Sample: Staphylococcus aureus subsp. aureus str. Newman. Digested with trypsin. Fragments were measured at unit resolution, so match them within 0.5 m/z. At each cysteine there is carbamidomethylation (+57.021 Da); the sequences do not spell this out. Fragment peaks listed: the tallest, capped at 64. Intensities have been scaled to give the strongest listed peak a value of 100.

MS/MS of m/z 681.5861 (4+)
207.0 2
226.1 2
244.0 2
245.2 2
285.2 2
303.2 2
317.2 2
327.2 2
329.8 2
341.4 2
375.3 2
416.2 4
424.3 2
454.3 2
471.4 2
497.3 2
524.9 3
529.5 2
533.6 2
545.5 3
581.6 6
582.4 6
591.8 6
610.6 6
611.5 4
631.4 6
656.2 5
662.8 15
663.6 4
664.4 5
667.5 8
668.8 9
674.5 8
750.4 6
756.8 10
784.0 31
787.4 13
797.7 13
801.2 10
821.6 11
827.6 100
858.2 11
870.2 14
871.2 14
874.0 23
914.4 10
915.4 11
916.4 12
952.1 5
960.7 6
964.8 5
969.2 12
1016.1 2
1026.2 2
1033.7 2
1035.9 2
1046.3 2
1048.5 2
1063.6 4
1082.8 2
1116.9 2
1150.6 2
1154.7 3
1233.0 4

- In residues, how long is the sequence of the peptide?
  The peptide has 23 residues.

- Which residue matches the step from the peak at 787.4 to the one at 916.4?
  They sit 129.0 apart, and that matches glutamate (E) (residue mass 129.0).

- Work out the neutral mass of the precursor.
  Take the m/z, subtract 1.00728, multiply what remains by 4, and you get 2722.315 Da.

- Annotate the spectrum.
  - 244.0: b(2)
- 416.2: y(4)
- 545.5: y(5)
- 662.8: y(11)²⁺
- 674.5: y(6)
- 784.0: y(13)²⁺ or y(20)³⁺
- 787.4: y(7)
- 827.6: y(21)³⁺
- 916.4: y(8)
- 969.2: b(16)²⁺
- 1063.6: y(9)
- 1154.7: b(19)²⁺

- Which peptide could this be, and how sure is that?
  NEMTDLQSTHKDFLFEIEEVGIK
ID confidence: near certain

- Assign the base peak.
  Peak at m/z 827.6, assigned y(21)³⁺: the last 21 residues (MTDLQSTHKDFLFEIEEVGIK), charge 3+.